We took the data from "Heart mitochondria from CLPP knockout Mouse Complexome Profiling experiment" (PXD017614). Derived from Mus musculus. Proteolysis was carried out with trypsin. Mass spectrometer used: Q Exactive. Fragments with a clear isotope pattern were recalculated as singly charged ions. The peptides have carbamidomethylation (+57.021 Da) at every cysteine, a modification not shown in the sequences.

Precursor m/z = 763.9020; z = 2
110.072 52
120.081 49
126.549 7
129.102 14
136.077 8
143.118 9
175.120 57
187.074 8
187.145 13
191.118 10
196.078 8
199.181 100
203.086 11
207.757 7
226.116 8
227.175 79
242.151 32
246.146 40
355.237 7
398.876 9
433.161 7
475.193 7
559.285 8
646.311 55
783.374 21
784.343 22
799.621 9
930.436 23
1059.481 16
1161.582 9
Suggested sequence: LLIQEFHSSPAER
Est. probability: 0.99
PTMs: none | Molecular formula: C68H107N19O21 | Calculated monoisotopic mass: 1525.7889 Da | Matched intensity: 70% | Bonds covered: 7 of 12 | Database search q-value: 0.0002 | From protein: Transmembrane protein 143 (Tmem143, Q8VD26) | Taxon: Mus musculus | Observed mass: 1525.789 Da | Order not shown by the fragments: I3-Q4, S9-E12
Peaks accounted for:
175.120,y1
559.285,y5
646.311,y6
783.374,y7
930.436,y8
1059.481,y9
227.175,b2
199.181,a2
242.151,internal-IQ
110.072,immonium H
120.081,immonium F